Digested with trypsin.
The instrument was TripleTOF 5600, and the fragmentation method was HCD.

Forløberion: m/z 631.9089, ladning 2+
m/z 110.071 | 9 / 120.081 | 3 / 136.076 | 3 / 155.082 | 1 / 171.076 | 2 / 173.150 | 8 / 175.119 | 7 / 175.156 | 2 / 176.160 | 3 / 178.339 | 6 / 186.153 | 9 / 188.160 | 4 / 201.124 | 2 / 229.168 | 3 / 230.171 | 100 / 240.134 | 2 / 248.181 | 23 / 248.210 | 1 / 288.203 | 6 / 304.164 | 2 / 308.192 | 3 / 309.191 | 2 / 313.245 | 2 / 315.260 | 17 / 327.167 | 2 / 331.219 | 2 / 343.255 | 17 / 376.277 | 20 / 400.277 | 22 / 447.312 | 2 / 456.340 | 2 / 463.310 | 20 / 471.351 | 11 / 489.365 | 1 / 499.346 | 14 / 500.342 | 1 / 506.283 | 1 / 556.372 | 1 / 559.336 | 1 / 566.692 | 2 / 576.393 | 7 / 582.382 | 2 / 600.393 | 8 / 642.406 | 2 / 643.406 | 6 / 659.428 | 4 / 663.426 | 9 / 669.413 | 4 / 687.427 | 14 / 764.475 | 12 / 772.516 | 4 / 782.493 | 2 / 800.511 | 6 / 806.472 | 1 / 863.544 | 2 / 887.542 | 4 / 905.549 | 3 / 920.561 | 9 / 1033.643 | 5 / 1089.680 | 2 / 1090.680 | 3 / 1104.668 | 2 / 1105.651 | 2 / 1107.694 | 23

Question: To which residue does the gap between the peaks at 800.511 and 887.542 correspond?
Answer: A gap of 87.031 fits serine (S), residue mass 87.032.

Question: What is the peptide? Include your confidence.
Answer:
1. [+229.1629]-LGVTSISK[+229.1629] (confidence 99%)

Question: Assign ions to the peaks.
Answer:
- 230.17: intact tag
- 400.28: b2
- 463.31: y2
- 376.28: y1
- 315.26: a1
- 343.26: b1
- 687.43: b5
- 499.35: b3
- 764.48: y5
- 471.35: a3
- 920.56: y7
- 663.43: y4
- 600.39: b4
- 576.39: y3
- 800.51: b6
- 772.52: a6
- 669.41: b5-H2O
- 659.43: a5
- 887.54: b7
- 782.49: b6-H2O
- 582.38: b4-H2O
- 863.54: y6
- 201.12: internal VT